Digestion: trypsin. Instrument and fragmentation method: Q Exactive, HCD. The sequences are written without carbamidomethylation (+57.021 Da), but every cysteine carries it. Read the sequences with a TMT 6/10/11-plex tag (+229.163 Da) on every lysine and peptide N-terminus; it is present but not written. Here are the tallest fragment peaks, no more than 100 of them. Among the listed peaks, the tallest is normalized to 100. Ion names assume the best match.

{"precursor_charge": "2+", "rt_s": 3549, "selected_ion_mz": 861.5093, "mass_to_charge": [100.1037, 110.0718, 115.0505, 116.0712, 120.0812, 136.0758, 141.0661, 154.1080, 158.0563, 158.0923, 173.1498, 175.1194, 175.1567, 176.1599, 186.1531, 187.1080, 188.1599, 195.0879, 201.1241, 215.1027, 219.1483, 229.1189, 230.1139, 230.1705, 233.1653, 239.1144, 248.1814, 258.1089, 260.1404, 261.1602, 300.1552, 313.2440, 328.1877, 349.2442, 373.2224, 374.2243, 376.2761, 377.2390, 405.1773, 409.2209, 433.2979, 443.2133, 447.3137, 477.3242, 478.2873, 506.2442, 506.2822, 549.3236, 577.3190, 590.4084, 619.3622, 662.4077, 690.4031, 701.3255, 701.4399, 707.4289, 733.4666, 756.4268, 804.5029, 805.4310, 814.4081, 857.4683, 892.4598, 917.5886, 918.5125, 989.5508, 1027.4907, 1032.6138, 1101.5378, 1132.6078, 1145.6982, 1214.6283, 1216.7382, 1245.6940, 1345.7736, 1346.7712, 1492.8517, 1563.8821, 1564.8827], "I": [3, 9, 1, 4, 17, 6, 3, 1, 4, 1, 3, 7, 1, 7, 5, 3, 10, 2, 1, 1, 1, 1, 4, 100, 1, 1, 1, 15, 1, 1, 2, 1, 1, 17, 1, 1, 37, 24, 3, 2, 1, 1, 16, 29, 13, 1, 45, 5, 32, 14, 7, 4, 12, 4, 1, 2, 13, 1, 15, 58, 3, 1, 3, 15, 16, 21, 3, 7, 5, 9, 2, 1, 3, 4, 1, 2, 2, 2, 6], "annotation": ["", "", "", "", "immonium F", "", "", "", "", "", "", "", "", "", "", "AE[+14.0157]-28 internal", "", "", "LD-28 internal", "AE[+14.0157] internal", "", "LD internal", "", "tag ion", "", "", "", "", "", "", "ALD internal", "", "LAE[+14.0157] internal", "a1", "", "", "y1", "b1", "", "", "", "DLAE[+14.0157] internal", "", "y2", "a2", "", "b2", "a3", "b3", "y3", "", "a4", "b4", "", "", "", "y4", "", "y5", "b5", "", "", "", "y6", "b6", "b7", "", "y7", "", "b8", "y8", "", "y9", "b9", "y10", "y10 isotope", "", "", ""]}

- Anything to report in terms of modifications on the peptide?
  Yep: methylation on E8.

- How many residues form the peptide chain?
  11 residues.

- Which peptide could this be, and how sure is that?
  * FEALDLAE[+14.0157]LTK, strong, 90%